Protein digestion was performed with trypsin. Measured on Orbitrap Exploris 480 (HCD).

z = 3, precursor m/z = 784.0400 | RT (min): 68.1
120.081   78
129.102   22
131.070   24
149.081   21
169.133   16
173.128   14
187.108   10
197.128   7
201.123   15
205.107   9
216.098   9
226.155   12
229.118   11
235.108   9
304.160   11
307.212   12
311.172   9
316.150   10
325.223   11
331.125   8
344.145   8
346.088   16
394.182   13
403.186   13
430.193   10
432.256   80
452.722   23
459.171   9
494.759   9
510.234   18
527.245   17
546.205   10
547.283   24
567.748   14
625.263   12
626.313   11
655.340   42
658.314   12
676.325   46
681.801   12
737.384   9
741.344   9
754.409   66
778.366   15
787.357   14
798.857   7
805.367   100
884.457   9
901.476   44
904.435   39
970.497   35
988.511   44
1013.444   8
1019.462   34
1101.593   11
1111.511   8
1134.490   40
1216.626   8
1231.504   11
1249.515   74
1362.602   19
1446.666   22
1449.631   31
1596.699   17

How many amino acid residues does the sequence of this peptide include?
Residue count: 20.

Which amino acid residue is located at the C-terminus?
Residue: glutamate (E).

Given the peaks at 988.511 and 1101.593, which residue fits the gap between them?
The spacing of 113.082 matches leucine or isoleucine (L/I), whose residue mass is 113.084.

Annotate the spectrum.
304.160 y2+ +RE
432.256 y3+ +K
547.283 y4+ +D
676.325 y5+ +E
805.367 y6+ +E
403.186 y6++
904.435 y7+ +V
452.722 y7++
1019.462 y8+ +D
510.234 y8++
1134.490 y9+ +D
567.748 y9++
1249.515 y10+ +D
625.263 y10++
1362.602 y11+ +L
681.801 y11++
1449.631 y12+ +S
1596.699 y13+ +F
798.857 y13++
1013.444 y17++
1111.511 y19++ +PV
741.344 y19+++
226.155 b2+ +KP
325.223 b3+ +V
655.340 b6+ +NTD
754.409 b7+ +V
901.476 b8+ +F
988.511 b9+ +S
494.759 b9++
1101.593 b10+ +L
1216.626 b11+ +D
1446.666 b13+ +DD
658.314 y5-H2O+
787.357 y6-H2O+
394.182 y6-H2O++
1231.504 y10-H2O+
307.212 b3-H2O+
737.384 b7-NH3+
884.457 b8-NH3+
970.497 b9-H2O+
778.366 prec-NH3+++
169.133 int. PV-CO
173.128 int. SL-CO
197.128 int. PV
201.123 int. SL
216.098 int. NT
229.118 int. LD
235.108 int. FS
311.172 int. PVN
316.150 int. TDV
331.125 int. NTD
344.145 int. LDD
346.088 int. DDD
430.193 int. VNTD
459.171 int. LDDD
527.245 int. PVNTD
626.313 int. PVNTDV
120.081 immonium F

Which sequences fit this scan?
KPVNTDVFSLDDDVEEDKRE (0.99)